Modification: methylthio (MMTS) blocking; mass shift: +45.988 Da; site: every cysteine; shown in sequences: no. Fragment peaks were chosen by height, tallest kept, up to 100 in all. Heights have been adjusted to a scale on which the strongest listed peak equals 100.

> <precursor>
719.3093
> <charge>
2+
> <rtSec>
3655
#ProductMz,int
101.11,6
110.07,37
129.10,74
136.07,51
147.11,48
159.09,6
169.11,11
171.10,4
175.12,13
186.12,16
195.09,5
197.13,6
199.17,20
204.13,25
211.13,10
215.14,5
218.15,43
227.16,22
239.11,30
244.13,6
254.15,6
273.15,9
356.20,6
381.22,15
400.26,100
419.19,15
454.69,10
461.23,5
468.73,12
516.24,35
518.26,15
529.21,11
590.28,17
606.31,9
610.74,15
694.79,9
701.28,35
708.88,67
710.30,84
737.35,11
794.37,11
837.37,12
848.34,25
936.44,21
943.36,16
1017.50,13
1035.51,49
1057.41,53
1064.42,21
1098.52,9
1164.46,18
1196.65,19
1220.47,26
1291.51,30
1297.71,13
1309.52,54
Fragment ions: 147.11 [y1] | 218.15 [y2] | 381.22 [y3] | 848.34 [y7] | 1064.42 [y9] | 1309.52 [y12] | 186.12 [b2] | 273.15 [b3] | 461.23 [b5] | 590.28 [b6] | 737.35 [b7] | 794.37 [b8] | 943.36 [b9] | 1057.41 [b10] | 529.21 [b10 2+] | 1220.47 [b11] | 610.74 [b11 2+] | 1291.51 [b12] | 129.10 [y1-H2O] | 356.20 [b4-H2O] | 101.11 [a1] | 710.30 [prec-H2O 2+] | 136.07 [immonium Y]
Proposed peptide: KGSTSEFGCNYAK
Estimated confidence: secure
Molecular formula: C60H92N16O21S2
Share of listed intensity explained: 49%
Bonds covered: 12 of 12
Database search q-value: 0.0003
Protein: Novel secreted protein 16 (nsp-16, G3C8V7)
Species: Heligmosomoides polygyrus

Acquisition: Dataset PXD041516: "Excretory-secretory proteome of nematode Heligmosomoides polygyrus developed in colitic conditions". The specimen is from Heligmosomoides polygyrus bakeri. Conditions of this sample: material: excretory-secretory products; time: L4 stage (6 days post infection). Proteins were digested with trypsin. The experiment used LTQ Orbitrap Elite as its mass spectrometer.